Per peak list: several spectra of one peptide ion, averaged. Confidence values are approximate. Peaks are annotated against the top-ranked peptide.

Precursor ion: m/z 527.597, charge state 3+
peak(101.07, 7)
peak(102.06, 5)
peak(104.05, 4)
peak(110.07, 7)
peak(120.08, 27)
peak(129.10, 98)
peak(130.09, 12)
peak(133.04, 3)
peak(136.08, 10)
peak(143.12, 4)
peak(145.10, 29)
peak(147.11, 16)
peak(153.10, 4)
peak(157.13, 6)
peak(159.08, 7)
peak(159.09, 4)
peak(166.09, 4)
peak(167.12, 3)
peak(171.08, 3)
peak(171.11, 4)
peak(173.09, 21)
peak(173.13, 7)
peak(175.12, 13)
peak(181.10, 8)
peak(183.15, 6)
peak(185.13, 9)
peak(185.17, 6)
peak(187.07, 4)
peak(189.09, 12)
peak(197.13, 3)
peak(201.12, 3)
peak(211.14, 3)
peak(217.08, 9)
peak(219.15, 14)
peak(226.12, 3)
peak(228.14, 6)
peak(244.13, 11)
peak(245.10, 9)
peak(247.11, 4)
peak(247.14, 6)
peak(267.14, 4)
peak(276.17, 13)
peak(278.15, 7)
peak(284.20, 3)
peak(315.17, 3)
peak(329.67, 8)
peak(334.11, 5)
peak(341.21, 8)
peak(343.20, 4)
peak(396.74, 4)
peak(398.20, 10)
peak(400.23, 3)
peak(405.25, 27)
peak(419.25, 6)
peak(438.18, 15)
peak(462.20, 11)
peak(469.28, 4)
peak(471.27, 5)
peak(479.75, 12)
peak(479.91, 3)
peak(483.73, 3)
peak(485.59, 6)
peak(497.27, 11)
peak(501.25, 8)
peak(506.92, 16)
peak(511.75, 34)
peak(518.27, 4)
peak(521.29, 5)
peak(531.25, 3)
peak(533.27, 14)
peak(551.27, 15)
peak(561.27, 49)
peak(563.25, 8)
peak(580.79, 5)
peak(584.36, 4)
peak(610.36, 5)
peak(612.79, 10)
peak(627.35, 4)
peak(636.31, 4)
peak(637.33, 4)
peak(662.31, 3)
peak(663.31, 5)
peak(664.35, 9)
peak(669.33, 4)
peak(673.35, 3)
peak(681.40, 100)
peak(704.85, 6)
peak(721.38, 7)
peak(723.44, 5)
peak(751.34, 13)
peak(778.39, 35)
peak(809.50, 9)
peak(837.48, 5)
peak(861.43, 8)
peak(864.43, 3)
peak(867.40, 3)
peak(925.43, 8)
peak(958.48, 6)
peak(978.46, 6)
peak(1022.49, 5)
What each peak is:
* 104.05 = imm(M)
* 145.10 = a2
* 173.09 = b2
* 175.12 = y1
* 226.12 = b3-H2O
* 244.13 = b3
* 521.29 = y4
* 531.25 = y9-CH4SO++
* 563.25 = y9++
* 580.79 = y10-CH4SO++
* 612.79 = y10++
* 636.31 = y5
* 637.33 = y11-CH4SO++
* 669.33 = y11++
* 704.85 = y12++
* 751.34 = y6
* 864.43 = y7
* 978.46 = y8
Top hit: TAALVM[Oxidation]NIDDMSKR - 0.90
Calculated mass: 1579.7698 Da
Backbone bonds with an ion: 10 of 13
Source protein: UDP-3-O-(3-hydroxymyristoyl)glucosamine N-acyltransferase (lpxD, P21645)
Location: 316-329

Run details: The biological material was derived from Escherichia coli. Fragmented using HCD.